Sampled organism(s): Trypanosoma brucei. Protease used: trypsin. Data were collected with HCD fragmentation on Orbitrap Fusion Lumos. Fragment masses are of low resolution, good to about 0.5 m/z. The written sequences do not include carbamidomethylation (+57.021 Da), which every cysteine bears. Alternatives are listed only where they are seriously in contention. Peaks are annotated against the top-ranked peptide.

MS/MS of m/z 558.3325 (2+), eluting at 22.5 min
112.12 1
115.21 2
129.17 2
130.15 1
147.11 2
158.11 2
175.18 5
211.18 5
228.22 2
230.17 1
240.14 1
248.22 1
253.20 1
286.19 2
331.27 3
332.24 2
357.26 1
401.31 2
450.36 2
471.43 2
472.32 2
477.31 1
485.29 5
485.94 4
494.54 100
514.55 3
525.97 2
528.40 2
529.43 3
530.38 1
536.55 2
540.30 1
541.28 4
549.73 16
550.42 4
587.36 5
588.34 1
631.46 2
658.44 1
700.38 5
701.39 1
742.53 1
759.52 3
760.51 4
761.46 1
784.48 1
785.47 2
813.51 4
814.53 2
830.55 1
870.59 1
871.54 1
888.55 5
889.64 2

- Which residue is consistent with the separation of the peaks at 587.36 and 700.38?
  It works out to 113.02, which fits leucine or isoleucine (L/I) (residue mass 113.08).

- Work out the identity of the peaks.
  529.43 y4, 759.52 y6, 888.55 y7, 228.22 b2, 587.36 b5, 700.38 b6, 813.51 b7, 485.29 b8^2+, 129.17 y1-H2O, 211.18 b2-NH3, 785.47 a7, 588.34 b5 iso1, 701.39 b6 iso1, 814.53 b7 iso1, 889.64 y7 iso1

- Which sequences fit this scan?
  {"ARETEILRK": 0.99}